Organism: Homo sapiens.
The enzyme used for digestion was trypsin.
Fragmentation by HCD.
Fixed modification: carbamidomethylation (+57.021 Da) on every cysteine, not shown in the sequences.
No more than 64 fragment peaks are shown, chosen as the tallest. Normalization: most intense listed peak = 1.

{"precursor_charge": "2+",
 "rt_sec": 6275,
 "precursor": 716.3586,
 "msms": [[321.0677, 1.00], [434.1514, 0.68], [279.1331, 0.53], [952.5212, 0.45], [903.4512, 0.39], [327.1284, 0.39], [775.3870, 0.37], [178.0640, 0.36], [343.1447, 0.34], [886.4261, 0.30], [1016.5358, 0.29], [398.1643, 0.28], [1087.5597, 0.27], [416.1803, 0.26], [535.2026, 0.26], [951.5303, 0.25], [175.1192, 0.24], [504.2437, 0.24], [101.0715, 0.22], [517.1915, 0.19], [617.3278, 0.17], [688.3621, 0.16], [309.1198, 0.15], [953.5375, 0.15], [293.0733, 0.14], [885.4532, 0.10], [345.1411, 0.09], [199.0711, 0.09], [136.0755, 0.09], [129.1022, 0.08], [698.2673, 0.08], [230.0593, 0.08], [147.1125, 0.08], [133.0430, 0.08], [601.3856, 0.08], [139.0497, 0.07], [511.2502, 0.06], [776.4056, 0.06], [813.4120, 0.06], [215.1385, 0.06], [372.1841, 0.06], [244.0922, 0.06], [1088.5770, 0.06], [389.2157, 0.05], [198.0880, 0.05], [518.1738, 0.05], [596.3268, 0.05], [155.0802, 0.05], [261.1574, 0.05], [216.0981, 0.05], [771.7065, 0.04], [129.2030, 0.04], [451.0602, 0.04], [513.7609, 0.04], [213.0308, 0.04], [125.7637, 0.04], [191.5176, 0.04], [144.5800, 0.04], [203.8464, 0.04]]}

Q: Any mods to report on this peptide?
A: No, none.

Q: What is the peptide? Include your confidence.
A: ESQAIQSALDQNK
Confidence in the match: 0.99

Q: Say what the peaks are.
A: imm Q = 101.0715, y1-H2O = 129.1022, y1 = 147.1125, b2-H2O = 199.0711, y2 = 261.1574, b3-H2O = 327.1284, b3 = 345.1411, y3-NH3 = 372.1841, y3 = 389.2157, b4-H2O = 398.1643, b4 = 416.1803, y4 = 504.2437, b5-H2O = 511.2502, y5 = 617.3278, y6 = 688.3621, y7 = 775.3870, y8-H2O = 885.4532, y8-NH3 = 886.4261, y8 = 903.4512, y9 = 1016.5358, y10 = 1087.5597

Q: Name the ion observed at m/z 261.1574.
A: The signal at m/z 261.1574 is annotated y2: the last 2 residues (NK), charge 1+.

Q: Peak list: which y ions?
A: y1, y2, y3, y4, y5, y6, y7, y8, y9 and y10.

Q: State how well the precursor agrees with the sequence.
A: Computed m/z 716.3573, giving +1.8 ppm error.